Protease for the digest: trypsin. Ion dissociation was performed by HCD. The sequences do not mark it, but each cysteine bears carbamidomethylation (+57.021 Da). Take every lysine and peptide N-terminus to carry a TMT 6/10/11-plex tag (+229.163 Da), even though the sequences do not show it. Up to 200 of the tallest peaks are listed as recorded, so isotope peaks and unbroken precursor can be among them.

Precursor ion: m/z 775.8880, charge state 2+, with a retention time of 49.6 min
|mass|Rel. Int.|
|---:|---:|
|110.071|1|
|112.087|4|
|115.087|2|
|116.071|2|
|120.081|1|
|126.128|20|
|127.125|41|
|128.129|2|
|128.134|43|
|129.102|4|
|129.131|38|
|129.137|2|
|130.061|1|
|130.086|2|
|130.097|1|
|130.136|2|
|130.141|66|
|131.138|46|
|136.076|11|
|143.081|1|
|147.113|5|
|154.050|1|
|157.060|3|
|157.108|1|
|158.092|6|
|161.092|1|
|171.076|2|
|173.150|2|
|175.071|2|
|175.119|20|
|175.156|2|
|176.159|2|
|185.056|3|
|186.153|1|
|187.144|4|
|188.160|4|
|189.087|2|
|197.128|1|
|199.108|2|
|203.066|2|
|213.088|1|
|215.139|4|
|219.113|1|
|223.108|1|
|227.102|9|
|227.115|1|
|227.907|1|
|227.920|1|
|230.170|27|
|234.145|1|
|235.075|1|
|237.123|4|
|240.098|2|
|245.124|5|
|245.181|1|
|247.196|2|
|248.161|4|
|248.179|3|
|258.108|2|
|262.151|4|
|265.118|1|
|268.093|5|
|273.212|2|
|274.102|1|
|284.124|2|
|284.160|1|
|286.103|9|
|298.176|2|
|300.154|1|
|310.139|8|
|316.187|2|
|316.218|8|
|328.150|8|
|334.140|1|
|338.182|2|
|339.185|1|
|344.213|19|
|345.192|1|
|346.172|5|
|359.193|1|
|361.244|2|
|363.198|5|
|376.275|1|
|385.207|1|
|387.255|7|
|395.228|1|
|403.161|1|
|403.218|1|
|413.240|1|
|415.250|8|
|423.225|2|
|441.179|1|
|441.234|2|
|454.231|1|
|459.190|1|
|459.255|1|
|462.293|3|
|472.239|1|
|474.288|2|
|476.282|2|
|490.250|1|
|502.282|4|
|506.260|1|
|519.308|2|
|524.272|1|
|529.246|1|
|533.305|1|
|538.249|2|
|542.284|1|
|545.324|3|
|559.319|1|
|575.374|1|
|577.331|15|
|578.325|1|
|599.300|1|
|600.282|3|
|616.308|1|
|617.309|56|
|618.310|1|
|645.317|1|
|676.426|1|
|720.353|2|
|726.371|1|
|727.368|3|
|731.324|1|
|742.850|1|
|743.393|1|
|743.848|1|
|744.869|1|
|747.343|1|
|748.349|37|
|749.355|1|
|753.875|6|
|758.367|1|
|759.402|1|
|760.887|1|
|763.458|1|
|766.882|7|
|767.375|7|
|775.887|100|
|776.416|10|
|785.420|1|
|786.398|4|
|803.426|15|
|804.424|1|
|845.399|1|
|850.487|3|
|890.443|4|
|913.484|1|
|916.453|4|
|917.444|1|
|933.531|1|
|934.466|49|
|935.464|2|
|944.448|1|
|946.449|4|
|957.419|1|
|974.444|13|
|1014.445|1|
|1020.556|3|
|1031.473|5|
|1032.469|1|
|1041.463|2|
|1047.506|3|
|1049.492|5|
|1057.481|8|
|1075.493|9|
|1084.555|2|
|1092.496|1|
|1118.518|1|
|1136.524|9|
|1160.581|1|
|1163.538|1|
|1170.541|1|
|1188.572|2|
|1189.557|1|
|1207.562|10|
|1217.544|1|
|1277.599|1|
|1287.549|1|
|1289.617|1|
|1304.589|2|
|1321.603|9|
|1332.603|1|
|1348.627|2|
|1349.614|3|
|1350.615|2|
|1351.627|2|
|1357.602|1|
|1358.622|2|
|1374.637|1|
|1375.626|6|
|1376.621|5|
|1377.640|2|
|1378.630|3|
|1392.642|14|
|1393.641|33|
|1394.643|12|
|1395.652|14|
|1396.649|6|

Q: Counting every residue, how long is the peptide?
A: Residues: 12.

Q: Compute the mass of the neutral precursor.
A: That works out to 1549.761 Da: (m/z − 1.00728) × 2.

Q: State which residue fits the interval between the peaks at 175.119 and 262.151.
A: That is a gap of 87.032, so it matches serine (S) (residue mass 87.032).

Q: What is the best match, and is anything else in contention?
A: NASDMPETITSR - 99%

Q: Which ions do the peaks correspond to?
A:
| m/z | ion |
|---|---|
| 775.887 | parent²⁺ |
| 130.141 | reporter |
| 617.309 | b4 |
| 934.466 | y8 |
| 131.138 | reporter |
| 128.134 | reporter |
| 127.125 | reporter |
| 129.131 | reporter |
| 748.349 | b5 |
| 230.170 | cleaved tag |
| 126.128 | reporter |
| 175.119 | y1 |
| 344.213 | b1 |
| 803.426 | y7 |
| 577.331 | y5 |
| 974.444 | b7 |
| 1207.562 | y11 |
| 1075.493 | b8 |
| 227.102 | internal-PE |
| 1136.524 | y10 |
| 415.250 | b2 |
| 328.150 | internal-PET |
| 1057.481 | b8-H2O |
| 310.139 | internal-PET-H2O |
| 316.218 | a1 |
| 766.882 | parent-H2O²⁺ |
| 387.255 | a2 |
| 158.092 | y1-NH3 |
| 245.124 | y2-NH3 |
| 346.172 | y3-NH3 |
| 1031.473 | y9-H2O |
| 1049.492 | y9 |
| 363.198 | y3 |
| 916.453 | y8-H2O |
| 502.282 | b3 |
| 215.139 | internal-TI |
| 262.151 | y2 |
| 187.144 | internal-TI-CO |
| 786.398 | y7-NH3 |
| 946.449 | a7 |
| 112.087 | R-NH3 immonium |
| 185.056 | internal-SD-H2O |
| 600.282 | b4-NH3 |
| 441.234 | internal-PETI |
| 1188.572 | b9 |
| 171.076 | internal-TS-H2O |
| 476.282 | y4 |
| 130.136 | reporter |
| 129.137 | reporter |
| 935.464 | y8+i |
| 189.087 | internal-TS |
| 175.071 | internal-SD-CO |
| 474.288 | a3 |
| 199.108 | internal-PE-CO |
| 316.187 | internal-TIT |
| 203.066 | internal-SD |
| 298.176 | internal-TIT-H2O |
| 720.353 | a5 |
| 128.129 | reporter |
| 599.300 | b4-H2O |
| 731.324 | b5-NH3 |
| 559.319 | y5-H2O |
| 917.444 | y8-NH3 |
| 845.399 | b6 |
| 161.092 | internal-TS-CO |
| 785.420 | y7-H2O |
| 542.284 | internal-PETIT |
| 459.190 | internal-MPET |
| 459.255 | y4-NH3 |
| 1289.617 | b10 |
| 1189.557 | y11-H2O |
| 1160.581 | a9 |
| 403.218 | internal-TITS |
| 1118.518 | y10-H2O |
| 157.108 | y1-H2O |
| 1032.469 | y9-H2O+i |
| 197.128 | internal-TI-H2O |
| 749.355 | b5+i |
| 618.310 | b4+i |
| 957.419 | b7-NH3 |
| 274.102 | internal-ASD |
| 804.424 | y7+i |

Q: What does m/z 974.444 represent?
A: m/z 974.444, ion b7, the first 7 residues (NASDMPE), charge 1+.

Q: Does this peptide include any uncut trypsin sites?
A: No site was missed.

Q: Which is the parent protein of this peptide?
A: Signal peptide peptidase (HM13, Q8TCT9), residues 62 to 73.

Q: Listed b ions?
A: b1, b2, b3, b4, b5, b6, b7, b8, b9 and b10.